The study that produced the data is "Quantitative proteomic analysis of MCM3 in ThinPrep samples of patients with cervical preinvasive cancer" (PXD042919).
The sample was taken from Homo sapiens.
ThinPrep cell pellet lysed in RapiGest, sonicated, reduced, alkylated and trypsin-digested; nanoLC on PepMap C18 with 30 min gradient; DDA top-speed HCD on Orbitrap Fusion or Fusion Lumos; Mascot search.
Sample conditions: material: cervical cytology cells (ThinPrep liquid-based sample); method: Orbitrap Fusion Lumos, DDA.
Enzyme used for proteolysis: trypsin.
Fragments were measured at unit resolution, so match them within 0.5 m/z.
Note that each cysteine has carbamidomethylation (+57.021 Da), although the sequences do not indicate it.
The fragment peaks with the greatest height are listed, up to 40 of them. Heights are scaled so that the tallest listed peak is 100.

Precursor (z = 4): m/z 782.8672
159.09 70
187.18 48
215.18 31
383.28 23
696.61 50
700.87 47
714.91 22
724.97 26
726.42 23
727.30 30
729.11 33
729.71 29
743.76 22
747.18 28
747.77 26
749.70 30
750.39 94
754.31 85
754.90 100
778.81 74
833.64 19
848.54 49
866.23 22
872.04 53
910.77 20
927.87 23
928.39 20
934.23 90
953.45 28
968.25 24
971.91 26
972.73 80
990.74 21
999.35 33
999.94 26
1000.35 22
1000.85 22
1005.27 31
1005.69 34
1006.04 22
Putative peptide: LTWASHEKMHEGDEGPGHHHKPGLGEGTP [0.90]
Formula: C135H198N42O43S | Calculated monoisotopic mass: 3127.4319 Da | Precursor error: +2.5 ppm | Explained intensity: 18% | Backbone bonds with an ion: 4 of 28 | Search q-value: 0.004 | Precursor neutral mass: 3127.440 Da
Ions assigned: y8 at 727.30; y21+++ at 726.42; b2 at 215.18; b8 at 953.45; b28+++ at 1005.27; b3-H2O at 383.28; a2 at 187.18; immonium W at 159.09